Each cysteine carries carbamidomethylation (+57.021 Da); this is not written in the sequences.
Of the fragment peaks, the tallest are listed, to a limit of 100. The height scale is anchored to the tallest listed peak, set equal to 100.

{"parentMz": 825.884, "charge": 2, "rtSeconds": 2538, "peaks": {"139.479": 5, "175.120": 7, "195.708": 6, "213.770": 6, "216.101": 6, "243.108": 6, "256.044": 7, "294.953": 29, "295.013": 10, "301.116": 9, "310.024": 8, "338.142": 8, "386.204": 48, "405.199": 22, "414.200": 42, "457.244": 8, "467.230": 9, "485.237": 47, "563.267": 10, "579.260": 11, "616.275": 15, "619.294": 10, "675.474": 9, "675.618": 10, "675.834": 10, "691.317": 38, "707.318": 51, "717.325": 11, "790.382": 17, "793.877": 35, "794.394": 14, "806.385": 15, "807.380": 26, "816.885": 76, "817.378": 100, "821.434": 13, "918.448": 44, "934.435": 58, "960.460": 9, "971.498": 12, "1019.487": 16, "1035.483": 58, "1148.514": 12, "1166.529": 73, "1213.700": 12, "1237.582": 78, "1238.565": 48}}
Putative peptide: AGDGLAMTGAVQEQM[+15.9949]R
Estimated confidence: 0.99
Competing matches: nothing close
Mods: oxidation on M15
Calculated mass: 1649.7501 Da
Intensity explained: 65%
Bonds covered: 9 of 15
Taxon: Homo sapiens
Peak identities: 175.120: y1 | 579.260: y4 | 707.318: y5 | 806.385: y6 | 934.435: y8 | 1035.483: y9 | 1166.529: y10 | 1237.582: y11 | 619.294: y11^2 | 675.834: y12^2 | 301.116: b4 | 414.200: b5 | 485.237: b6 | 616.275: b7 | 717.325: b8 | 971.498: y9-64 | 1148.514: y10-18 | 467.230: b6-18 | 216.101: a3 | 386.204: a5 | 457.244: a6 | 816.885: precursor-18^2 | 817.378: precursor-17^2

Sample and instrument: The sample comes from Homo sapiens. How were the ions fragmented? By HCD.